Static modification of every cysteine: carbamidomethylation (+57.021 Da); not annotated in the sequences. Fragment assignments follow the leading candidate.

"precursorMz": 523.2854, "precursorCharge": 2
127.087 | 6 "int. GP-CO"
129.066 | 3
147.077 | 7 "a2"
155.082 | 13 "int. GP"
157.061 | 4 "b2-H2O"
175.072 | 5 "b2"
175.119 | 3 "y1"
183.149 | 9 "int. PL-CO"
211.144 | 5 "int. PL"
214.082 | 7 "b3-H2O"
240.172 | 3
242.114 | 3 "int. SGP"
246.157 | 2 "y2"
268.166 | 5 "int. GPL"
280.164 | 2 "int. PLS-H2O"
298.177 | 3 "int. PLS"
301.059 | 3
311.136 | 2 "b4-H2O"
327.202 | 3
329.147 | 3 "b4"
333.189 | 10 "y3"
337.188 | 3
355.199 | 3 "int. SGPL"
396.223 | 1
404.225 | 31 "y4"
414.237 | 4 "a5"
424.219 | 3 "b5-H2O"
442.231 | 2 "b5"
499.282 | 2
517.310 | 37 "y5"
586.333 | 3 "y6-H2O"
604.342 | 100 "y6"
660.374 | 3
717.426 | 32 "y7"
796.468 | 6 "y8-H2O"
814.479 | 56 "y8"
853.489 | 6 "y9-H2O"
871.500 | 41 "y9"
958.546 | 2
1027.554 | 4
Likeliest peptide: SSGPLSLASAR, 0.99
Elemental formula: C43H76N14O16
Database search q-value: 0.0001
Observed mass: 1044.556 Da

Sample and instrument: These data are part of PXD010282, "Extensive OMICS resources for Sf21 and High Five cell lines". Species in the dataset: Spodoptera frugiperda and Trichoplusia ni. Protease: trypsin. These are deconvoluted peaks, so an ion of higher charge, the precursor included, can appear at its 1+ m/z.